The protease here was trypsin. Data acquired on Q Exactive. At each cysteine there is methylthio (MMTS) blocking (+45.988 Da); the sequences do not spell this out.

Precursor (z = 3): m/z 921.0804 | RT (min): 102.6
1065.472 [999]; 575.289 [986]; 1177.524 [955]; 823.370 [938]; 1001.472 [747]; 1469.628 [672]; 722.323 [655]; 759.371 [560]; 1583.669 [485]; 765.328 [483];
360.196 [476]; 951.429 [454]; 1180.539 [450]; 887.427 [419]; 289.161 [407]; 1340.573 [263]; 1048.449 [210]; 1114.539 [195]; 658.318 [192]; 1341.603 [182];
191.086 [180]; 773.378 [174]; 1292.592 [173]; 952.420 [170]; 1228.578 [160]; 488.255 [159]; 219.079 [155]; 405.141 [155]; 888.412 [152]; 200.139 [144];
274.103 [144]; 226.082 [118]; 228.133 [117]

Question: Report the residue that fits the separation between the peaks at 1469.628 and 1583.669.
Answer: The interval measures 114.041 and matches asparagine (N), residue mass 114.043.

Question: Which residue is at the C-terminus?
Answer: R = arginine.

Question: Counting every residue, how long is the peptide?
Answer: A total of 24 residues.

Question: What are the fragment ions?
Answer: 191.09 a2, 200.14 internal NL-CO, 219.08 b2, 228.13 internal NL, 274.10 internal SAD, 289.16 y2, 360.20 y3, 405.14 b4, 488.26 y4, 575.29 y5, 722.32 y6, 759.37 y7-CH4SO, 765.33 b7, 823.37 y7, 887.43 y8-CH4SO, 951.43 y8, 1001.47 y9-CH4SO, 1048.45 y9-NH3, 1065.47 y9, 1177.52 b11, 1292.59 y11, 1340.57 b12, 1469.63 b13, 1583.67 b14

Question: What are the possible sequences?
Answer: MSADFGRPSLDYENLNQTM(+15.99)SQANR
Estimated probability: 0.99
Runners-up: none

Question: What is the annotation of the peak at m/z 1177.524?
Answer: The peak at m/z 1177.524 is assigned to b11, which represents the first 11 residues (MSADFGRPSLD), charge 1+.